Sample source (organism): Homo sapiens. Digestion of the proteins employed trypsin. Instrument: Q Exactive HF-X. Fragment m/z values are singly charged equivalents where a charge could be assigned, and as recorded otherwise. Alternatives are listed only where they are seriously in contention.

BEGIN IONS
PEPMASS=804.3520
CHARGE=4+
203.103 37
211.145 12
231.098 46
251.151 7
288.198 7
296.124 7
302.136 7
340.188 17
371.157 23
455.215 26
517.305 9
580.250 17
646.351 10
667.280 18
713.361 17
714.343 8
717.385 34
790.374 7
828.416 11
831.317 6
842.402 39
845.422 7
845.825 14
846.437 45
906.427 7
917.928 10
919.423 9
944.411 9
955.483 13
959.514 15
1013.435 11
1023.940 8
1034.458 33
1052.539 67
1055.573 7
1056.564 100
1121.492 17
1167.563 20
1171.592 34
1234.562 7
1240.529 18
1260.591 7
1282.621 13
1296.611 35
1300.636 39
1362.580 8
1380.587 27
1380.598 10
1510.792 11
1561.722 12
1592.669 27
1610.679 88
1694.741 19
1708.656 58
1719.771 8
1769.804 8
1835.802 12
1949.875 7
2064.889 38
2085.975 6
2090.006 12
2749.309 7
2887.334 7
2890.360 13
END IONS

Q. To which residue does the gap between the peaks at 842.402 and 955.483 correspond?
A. For a gap of 113.081, the match is leucine or isoleucine (L/I), with residue mass 113.084.

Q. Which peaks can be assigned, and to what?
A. y6+ = 713.361, y7+ +E = 842.402, y8+ +L = 955.483, y9+ +P = 1052.539, y10+ +D = 1167.563, y11+ +E = 1296.611, y19+ = 2085.975, y23++ = 1260.591, b2+ +TE = 231.098, b3+ +A = 302.136, b16+ = 1708.656, b4-H3PO4+ = 371.157, b8-H3PO4+ = 831.317, b9-H3PO4+ = 944.411, b16-H3PO4+ = 1610.679, b16-H2O++ = 845.825, b19-H3PO4+ = 1949.875, b20-H3PO4+ = 2064.889, a2+ = 203.103, internal PI = 211.145, internal PIE = 340.188, internal PIED = 455.215, internal PSHGSN = 580.250

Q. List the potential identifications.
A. TEAS[+79.9663]PESM[+15.9949]LSPSHGSNPIEDPLEAETQHK
Probability: 90%

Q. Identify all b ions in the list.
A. b2, b3 and b16.

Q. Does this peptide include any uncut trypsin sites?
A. Count: 0.